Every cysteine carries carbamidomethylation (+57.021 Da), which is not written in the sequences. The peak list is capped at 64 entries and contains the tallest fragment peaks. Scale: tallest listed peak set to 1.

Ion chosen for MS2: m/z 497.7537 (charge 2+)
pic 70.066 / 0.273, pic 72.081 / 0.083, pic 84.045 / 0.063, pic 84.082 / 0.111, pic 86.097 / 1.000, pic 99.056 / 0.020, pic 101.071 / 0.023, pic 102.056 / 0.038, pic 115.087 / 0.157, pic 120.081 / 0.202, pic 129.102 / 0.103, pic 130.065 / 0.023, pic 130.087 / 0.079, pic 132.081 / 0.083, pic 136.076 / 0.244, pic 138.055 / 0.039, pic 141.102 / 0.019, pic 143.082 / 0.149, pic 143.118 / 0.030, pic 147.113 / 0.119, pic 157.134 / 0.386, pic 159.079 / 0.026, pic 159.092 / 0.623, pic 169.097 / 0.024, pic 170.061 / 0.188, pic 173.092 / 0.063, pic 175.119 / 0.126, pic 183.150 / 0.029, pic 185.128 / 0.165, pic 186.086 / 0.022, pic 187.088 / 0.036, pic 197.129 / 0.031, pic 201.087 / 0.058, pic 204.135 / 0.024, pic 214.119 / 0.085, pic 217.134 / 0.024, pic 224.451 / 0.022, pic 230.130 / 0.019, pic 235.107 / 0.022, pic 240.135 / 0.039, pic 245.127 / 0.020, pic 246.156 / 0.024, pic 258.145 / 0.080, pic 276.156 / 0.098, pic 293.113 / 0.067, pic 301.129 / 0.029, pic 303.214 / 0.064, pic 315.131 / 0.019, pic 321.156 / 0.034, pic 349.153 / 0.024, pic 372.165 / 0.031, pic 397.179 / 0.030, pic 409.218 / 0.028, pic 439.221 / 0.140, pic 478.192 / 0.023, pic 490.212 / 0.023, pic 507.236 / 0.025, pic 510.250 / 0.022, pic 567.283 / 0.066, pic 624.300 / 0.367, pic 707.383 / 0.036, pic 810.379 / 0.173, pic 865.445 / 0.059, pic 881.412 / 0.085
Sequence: LAWGGAYEK (0.99)
Formula: C47H67N11O13; Error: +0.9 ppm; Explained intensity: 65%; From protein: Methyltransferase type 12 domain-containing protein (SMACR_03055, A0A8S8ZSQ6); Location: 128-136; Organism: Sordaria macrospora; Neutral mass: 993.493 Da
Identified fragments:
147.11	y1
276.16	y2
439.22	y3
510.25	y4
567.28	y5
624.30	y6
810.38	y7
881.41	y8
185.13	b2
129.10	y1-H2O
130.09	y1-NH3
258.15	y2-H2O
397.18	y7-NH3++
157.13	a2
186.09	int. GGA
235.11	int. AY
293.11	int. YE
301.13	int. WGG
349.15	int. GGAY
372.17	int. AWGG
84.05	immonium E-H2O
84.08	immonium K-NH3
86.10	immonium L/I
102.06	immonium E
136.08	immonium Y
159.09	immonium W

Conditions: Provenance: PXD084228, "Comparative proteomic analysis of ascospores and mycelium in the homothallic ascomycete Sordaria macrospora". Sample species: Sordaria macrospora. Experimental condition: genotype: wild type; medium: SWG medium. Proteins were proteolysed with trypsin. Fragmentation was carried out by HCD, with Q Exactive HF as the instrument.